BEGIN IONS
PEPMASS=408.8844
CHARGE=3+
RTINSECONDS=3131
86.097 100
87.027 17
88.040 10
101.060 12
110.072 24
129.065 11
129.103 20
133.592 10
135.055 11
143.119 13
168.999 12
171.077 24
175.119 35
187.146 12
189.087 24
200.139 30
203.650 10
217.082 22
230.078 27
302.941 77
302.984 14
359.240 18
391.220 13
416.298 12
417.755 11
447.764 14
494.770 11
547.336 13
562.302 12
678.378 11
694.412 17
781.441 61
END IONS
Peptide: TDNISFMLKR
Probability correct: 99%
PTMs: none
Cleavages seen: 8 of 9
Species: Homo sapiens
Order taken from the database: L8-K9
Fragment assignments:
ion	m/z
immonium L/I	86.097
immonium D	88.040
y1	175.119
a2	189.087
y3-NH3²⁺	200.139
b2	217.082
int DN	230.078
y6²⁺	391.220
y3	416.298
y7²⁺	447.764
y4	547.336
y9²⁺	562.302
y5	694.412
y6	781.441

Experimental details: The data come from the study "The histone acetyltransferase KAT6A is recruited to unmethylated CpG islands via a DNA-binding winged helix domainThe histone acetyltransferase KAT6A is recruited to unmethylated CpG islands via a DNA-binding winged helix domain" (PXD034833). Species sampled: Homo sapiens. Recorded for this sample: strain: HEK293; material: cells; extract: FLAG immunoprecipitation. Protein digestion was performed with trypsin. Setup: Q Exactive HF, HCD.